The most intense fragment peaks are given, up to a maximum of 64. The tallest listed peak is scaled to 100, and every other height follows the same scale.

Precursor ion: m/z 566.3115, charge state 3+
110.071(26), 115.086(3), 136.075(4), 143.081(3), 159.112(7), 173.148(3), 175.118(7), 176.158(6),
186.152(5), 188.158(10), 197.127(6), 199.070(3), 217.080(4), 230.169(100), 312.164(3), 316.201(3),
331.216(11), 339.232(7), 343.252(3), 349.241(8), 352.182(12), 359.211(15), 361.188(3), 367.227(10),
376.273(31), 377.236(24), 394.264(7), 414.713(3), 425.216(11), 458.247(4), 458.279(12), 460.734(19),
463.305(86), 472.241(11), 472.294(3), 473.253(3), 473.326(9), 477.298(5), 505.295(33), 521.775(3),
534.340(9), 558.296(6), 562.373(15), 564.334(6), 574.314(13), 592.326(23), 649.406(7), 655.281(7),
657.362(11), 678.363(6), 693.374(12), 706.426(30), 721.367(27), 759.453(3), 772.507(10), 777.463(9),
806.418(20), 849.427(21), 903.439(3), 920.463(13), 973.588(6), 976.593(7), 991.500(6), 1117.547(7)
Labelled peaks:
| m/z | ion |
|---|---|
| 230.169 | cleaved tag |
| 463.305 | y2+ |
| 505.295 | b2+ |
| 376.273 | y1+ |
| 706.426 | y5+ |
| 721.367 | b4+ |
| 377.236 | b1+ |
| 592.326 | b3+ |
| 849.427 | b5+ |
| 562.373 | y3+ |
| 920.463 | b6+ |
| 574.314 | b3-H2O+ |
| 693.374 | a4+ |
| 777.463 | y6+ |
| 349.241 | a1+ |
| 649.406 | y4+ |
| 1117.547 | b9-H2O+ |
| 991.500 | b7+ |
| 564.334 | a3+ |
| 477.298 | a2+ |
| 217.080 | int SE |
| 143.081 | int AA |
| 903.439 | b6-NH3+ |
| 759.453 | y6-H2O+ |
| 115.086 | int AA-CO |
| 316.201 | y4-H2O++ |
| 199.070 | int SE-H2O |
Possible sequences:
1. (tmt)-FQSEQAAGSVSK(tmt) | 0.99
Backbone bonds with an ion: 11 of 11 | Observed mass: 1695.913 Da | Order not shown by the fragments: none
Likely interfering peptide: (tmt)-LDYGQHVVAGTPGR (3+), giving y1+ 175.118, b2+ 458.279, y6+ 558.296, y7+ 657.362, b4+ 678.363, b5+ 806.418

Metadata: Species in the dataset: Mus musculus and Rattus norvegicus. Peptides were generated by digestion with trypsin. Instrument for these spectra: Q Exactive HF.